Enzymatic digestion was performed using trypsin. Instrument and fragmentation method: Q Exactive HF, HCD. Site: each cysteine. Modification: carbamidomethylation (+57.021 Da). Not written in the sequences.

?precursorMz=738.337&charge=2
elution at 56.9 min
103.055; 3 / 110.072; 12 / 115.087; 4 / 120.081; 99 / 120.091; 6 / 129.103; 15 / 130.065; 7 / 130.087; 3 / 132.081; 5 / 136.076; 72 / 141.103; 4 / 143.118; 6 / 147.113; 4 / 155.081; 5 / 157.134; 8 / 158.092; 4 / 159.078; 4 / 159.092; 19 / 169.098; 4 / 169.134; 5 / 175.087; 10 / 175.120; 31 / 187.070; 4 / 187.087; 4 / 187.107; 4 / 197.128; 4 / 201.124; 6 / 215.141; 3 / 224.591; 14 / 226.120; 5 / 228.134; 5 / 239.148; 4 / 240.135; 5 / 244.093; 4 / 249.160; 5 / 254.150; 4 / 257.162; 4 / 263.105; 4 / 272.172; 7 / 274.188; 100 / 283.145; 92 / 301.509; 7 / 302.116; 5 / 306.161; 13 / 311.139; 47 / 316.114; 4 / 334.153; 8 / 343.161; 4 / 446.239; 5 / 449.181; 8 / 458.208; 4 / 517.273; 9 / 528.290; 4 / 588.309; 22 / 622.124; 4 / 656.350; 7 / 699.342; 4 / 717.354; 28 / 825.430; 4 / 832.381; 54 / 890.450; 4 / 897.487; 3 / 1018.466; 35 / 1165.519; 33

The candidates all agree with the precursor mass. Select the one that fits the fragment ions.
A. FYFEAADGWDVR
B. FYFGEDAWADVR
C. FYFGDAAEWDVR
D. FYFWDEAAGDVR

FYFWDEAAGDVR, choice D. The matched b and y ions number 6 for A, 8 for B, 6 for C and 11 for D.

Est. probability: 0.99
Identified fragments: 120.08 -> immonium F | 136.08 -> immonium Y | 158.09 -> y1-NH3 | 159.09 -> immonium W | 175.12 -> y1 | 244.09 -> internal-AGD | 257.16 -> y2-NH3 | 274.19 -> y2 | 283.15 -> a2 | 302.12 -> internal-WD | 306.16 -> internal-FW-CO | 311.14 -> b2 | 316.11 -> internal-DEA | 334.15 -> internal-FW | 343.16 -> internal-AGDV | 446.24 -> y4 | 449.18 -> internal-FWD | 458.21 -> b3 | 517.27 -> y5 | 588.31 -> y6 | 699.34 -> y7-H2O | 717.35 -> y7 | 832.38 -> y8 | 1018.47 -> y9 | 1165.52 -> y10